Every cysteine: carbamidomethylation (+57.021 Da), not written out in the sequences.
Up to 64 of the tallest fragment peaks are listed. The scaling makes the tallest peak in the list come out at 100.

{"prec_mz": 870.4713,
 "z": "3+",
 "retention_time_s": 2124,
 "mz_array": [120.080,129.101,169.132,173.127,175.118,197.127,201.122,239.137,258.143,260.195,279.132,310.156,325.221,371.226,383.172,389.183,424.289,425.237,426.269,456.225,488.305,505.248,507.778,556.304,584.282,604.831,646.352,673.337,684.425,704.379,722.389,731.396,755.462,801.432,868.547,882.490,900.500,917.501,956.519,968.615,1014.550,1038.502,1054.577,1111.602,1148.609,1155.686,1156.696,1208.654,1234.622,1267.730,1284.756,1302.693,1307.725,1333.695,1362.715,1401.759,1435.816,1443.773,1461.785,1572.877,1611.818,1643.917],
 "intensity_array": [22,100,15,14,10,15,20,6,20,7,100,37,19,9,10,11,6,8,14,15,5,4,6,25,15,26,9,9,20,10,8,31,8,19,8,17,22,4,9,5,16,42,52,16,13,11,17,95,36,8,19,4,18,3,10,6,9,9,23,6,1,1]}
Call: ISLGMPVGPNAHKVPPPWLIAMQR [secure]
Modified residues: none | Elemental formula: C120H193N33O28S2 | Precursor mass error: -8.2 ppm | Matched intensity: 37% | Cleavages seen: 15 of 23 | Protein: Splicing factor 3B subunit 2 (SF3B2, Q13435) | Protein's organism: Homo sapiens | Stretches of unproven order: I1-S2, P6-V7, G8-N10, W18-I20, A21-Q23
Explained peaks:
173.127,a2
175.118,y1
201.122,b2
258.143,int SLG
325.221,int KVP
371.226,b4
389.183,int SLGM
505.248,y4
507.778,y8^2
556.304,y9^2
604.831,y10^2
917.501,y7
956.519,y17^2
1014.550,y8
1054.577,y19^2
1111.602,y9
1148.609,y21^2
1208.654,y10
1302.693,b13
1307.725,y11
1401.759,b14
1435.816,y12
1572.877,y13
1643.917,y14

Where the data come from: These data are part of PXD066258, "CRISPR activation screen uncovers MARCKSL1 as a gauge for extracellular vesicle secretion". The sample analysed here came from Homo sapiens. TurboID streptavidin pull-down gel bands; reduction, alkylation, in-gel trypsin digestion. The sample was digested using trypsin. Fragmentation: HCD.